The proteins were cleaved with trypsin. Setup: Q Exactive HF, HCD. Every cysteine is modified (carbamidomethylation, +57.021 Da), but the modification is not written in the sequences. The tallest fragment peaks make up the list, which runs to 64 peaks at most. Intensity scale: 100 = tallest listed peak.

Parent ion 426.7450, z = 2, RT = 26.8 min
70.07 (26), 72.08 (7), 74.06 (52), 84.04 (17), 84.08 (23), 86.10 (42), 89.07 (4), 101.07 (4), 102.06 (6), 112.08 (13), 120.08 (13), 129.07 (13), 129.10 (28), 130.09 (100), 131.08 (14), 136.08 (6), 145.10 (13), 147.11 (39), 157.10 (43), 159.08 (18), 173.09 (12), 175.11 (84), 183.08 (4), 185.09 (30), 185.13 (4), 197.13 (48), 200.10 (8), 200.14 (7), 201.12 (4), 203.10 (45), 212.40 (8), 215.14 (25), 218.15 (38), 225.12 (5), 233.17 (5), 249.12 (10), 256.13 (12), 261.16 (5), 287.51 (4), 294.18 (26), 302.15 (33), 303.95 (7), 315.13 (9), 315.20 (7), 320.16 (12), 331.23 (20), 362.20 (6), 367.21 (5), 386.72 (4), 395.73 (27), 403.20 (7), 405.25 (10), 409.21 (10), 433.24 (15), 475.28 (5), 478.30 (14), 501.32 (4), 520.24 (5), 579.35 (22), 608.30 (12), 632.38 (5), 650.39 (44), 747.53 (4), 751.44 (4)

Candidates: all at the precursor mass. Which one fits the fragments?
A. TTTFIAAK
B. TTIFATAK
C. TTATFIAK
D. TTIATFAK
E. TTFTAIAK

C, TTATFIAK.

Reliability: 0.99
Peak assignments:
m/z 74.06: a1
m/z 84.08: imm. K-NH3
m/z 86.10: imm. L/I
m/z 120.08: imm. F
m/z 129.10: y1-H2O
m/z 130.09: y1-NH3
m/z 145.10: int TA-CO
m/z 147.11: y1
m/z 173.09: int TA
m/z 175.11: a2
m/z 185.09: b2-H2O
m/z 185.13: int IA
m/z 200.14: y2-H2O
m/z 201.12: y2-NH3
m/z 203.10: b2
m/z 218.15: y2
m/z 233.17: int FI-CO
m/z 249.12: int TF
m/z 256.13: b3-H2O
m/z 261.16: int FI
m/z 302.15: int ATF-H2O
m/z 320.16: int ATF
m/z 331.23: y3
m/z 362.20: int TFI
m/z 367.21: y7-H2O++
m/z 433.24: int ATFI
m/z 478.30: y4
m/z 579.35: y5
m/z 632.38: y6-H2O
m/z 650.39: y6
m/z 751.44: y7